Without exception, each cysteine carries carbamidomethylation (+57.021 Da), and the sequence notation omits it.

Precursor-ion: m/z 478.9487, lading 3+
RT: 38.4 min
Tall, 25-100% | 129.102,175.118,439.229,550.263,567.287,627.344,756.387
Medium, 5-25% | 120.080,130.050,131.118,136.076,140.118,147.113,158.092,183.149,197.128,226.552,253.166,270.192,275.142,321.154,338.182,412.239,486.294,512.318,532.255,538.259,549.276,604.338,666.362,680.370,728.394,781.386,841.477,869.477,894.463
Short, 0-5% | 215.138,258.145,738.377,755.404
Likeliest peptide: KVLSIIDKYAER
Confidence: 99%
Not ruled out: none found
Mods: none | Molecular formula: C65H111N17O19 | Monoisotopic mass: 1433.8242 Da | Precursor mass error: +0.0 ppm | Share of listed intensity explained: 22% | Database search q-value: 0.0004 | Precursor neutral mass: 1433.824 Da
Peak annotations:
136.076: imm(Y)
158.092: y1-NH3
175.118: y1
439.229: y7-NH3^2+
538.259: y4
604.338: y10^2+
666.362: y5
781.386: y6
894.463: y7

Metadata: The analysed material came from Arabidopsis thaliana. The study asks how root TGA1 and TGA4 transcription factors integrate shoot-derived nitrogen deficiency signals (CEPD1, CEPD2, CEPDL2) and sufficiency signals (GrxS1-S8) to regulate high-affinity nitrate uptake in Arabidopsis. Protein digestion was performed with trypsin. The fragmentation method was HCD, and the measurements were made on Orbitrap Exploris 480.